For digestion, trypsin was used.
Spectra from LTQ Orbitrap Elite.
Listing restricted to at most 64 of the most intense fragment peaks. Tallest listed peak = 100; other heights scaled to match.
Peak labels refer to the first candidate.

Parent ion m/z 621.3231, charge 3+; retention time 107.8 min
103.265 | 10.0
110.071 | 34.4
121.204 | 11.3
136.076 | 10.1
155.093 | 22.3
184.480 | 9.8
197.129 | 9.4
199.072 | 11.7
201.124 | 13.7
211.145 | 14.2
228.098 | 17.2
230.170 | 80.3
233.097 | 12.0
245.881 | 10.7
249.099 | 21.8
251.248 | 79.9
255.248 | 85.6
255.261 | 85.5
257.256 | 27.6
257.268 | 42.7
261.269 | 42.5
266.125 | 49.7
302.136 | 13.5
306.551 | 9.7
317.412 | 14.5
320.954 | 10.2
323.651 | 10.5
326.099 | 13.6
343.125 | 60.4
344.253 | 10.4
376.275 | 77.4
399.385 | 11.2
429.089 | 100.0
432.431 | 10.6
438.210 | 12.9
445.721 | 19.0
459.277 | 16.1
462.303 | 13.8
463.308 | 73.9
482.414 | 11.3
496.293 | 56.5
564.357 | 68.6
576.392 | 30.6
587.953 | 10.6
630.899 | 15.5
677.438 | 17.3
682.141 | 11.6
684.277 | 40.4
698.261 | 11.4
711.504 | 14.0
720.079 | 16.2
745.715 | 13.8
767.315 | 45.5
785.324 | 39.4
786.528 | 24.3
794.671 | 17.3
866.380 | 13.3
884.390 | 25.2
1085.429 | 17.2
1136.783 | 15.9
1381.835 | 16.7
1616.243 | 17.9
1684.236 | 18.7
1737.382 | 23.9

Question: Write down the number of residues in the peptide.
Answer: Length: 15 residues.

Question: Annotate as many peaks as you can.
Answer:
Imm-H: 110.071
whole tag: 230.170
b2-17: 249.099
b2: 266.125
internal-VSD: 302.136
y1: 376.275
b4: 438.210
y2: 463.308
y3: 564.357
y4: 677.438
b6: 684.277
b7-18: 767.315
b7: 785.324
b8-18: 866.380
b8: 884.390

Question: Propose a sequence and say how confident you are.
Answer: HQATMDTVVSDLTSK(+229.16) (prob. 99%)

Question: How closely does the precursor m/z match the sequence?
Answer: The computed m/z is 621.3224; the error is therefore +1.1 ppm.